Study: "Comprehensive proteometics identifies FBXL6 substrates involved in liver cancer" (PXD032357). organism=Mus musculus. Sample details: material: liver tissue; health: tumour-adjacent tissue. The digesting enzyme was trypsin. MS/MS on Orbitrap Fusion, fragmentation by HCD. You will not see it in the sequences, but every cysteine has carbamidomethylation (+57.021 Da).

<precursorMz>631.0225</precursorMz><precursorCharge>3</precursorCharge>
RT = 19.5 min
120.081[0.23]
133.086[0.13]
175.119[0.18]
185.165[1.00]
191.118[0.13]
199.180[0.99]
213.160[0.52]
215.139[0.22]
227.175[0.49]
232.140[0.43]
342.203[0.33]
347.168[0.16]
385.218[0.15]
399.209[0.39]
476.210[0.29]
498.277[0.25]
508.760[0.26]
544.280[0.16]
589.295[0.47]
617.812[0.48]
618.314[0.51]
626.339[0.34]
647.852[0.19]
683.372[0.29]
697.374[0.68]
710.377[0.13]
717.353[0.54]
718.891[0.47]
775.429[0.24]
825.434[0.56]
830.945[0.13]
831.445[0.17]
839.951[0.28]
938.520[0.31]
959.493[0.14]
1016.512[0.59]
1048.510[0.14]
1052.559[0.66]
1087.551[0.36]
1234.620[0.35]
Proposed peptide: LVEIAAK[GG]NLQAQVSHR (0.99)
PTMs: a diglycine remnant of ubiquitin on K7 | Chemical formula: C81H139N27O25 | Monoisotopic mass: 1890.0435 Da | Share of listed intensity explained: 51% | Order taken from the database: L1-V2, S14-H15
What each peak is:
120.081[0.23] "none"
133.086[0.13] "none"
175.119[0.18] "y1"
185.165[1.00] "a2"
191.118[0.13] "none"
199.180[0.99] "none"
213.160[0.52] "b2"
215.139[0.22] "none"
227.175[0.49] "none"
232.140[0.43] "none"
342.203[0.33] "b3"
347.168[0.16] "none"
385.218[0.15] "int. AAK[GG]"
399.209[0.39] "y3"
476.210[0.29] "none"
498.277[0.25] "y4"
508.760[0.26] "none"
544.280[0.16] "none"
589.295[0.47] "none"
617.812[0.48] "none"
618.314[0.51] "none"
626.339[0.34] "y5"
647.852[0.19] "y10^2"
683.372[0.29] "y11^2"
697.374[0.68] "y6"
710.377[0.13] "y12-17^2"
717.353[0.54] "none"
718.891[0.47] "y12^2"
775.429[0.24] "y13^2"
825.434[0.56] "y7"
830.945[0.13] "y14-18^2"
831.445[0.17] "y14-17^2"
839.951[0.28] "y14^2"
938.520[0.31] "y8"
959.493[0.14] "none"
1016.512[0.59] "none"
1048.510[0.14] "none"
1052.559[0.66] "y9"
1087.551[0.36] "none"
1234.620[0.35] "none"